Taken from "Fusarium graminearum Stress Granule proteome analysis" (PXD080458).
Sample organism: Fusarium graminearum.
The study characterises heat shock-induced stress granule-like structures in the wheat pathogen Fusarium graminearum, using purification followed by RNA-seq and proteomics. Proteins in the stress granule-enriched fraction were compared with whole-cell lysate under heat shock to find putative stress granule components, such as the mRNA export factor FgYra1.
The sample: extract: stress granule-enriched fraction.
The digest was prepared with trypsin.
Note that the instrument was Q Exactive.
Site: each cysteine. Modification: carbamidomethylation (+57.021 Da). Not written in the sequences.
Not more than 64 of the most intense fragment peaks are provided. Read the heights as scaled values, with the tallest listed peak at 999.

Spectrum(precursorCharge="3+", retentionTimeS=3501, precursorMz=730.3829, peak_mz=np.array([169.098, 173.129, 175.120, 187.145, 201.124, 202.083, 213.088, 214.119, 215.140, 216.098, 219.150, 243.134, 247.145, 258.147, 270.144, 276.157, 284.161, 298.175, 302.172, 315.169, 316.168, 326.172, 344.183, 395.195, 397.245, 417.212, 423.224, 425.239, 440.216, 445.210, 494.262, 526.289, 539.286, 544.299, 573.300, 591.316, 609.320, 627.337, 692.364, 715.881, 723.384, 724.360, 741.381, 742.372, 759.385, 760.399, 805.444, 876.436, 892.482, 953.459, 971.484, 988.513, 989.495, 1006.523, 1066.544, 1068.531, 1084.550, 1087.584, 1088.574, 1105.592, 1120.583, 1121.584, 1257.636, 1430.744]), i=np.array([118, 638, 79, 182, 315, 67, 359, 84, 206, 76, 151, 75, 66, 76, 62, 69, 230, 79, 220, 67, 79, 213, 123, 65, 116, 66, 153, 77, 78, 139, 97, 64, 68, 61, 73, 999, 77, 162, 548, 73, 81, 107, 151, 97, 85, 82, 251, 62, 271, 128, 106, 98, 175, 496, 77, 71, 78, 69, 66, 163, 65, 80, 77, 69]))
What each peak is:
| m/z | ion |
|---|---|
| 169.098 | int. PA |
| 173.129 | a2 |
| 187.145 | int. LT-CO |
| 201.124 | b2 |
| 202.083 | int. NS |
| 213.088 | int. PD |
| 214.119 | int. VN |
| 215.140 | int. LT |
| 216.098 | int. TN |
| 243.134 | int. LE |
| 258.147 | y2-H2O |
| 270.144 | int. TPA |
| 276.157 | y2 |
| 284.161 | b3-H2O |
| 302.172 | b3 |
| 315.169 | int. NSL |
| 316.168 | int. PAF |
| 326.172 | int. PDI |
| 344.183 | int. TLE |
| 397.245 | b4-H2O |
| 417.212 | int. TPAF |
| 423.224 | y3 |
| 425.239 | int. PDIV |
| 440.216 | int. NPDI |
| 445.210 | int. PAFE |
| 494.262 | y4 |
| 526.289 | b5-H2O |
| 539.286 | int. PDIVN |
| 544.299 | b5 |
| 573.300 | y5-H2O |
| 591.316 | y5 |
| 627.337 | b6-H2O |
| 692.364 | y6 |
| 715.881 | y13++ |
| 741.381 | b7-H2O |
| 742.372 | b7-NH3 |
| 759.385 | b7 |
| 805.444 | y7 |
| 892.482 | y8 |
| 953.459 | b9-H2O |
| 988.513 | y9-H2O |
| 989.495 | y9-NH3 |
| 1006.523 | y9 |
| 1066.544 | b10-H2O |
| 1084.550 | b10 |
| 1087.584 | y10-H2O |
| 1088.574 | y10-NH3 |
| 1105.592 | y10 |
| 1430.744 | y13 |
Proposed sequence: SLTLETNPDIVNSLTPAFEK
Chance of being right: 99%
Molecular formula: C97H157N23O34
Monoisotopic mass: 2188.1263 Da
Precursor error: +0.2 ppm
Explained intensity: 87%
Cleavages seen: 13 of 19
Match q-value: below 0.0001
Observed mass: 2188.127 Da
Stretches of unproven order: S1-L2, L4-E5, T6-N7, P8-I10, E19-K20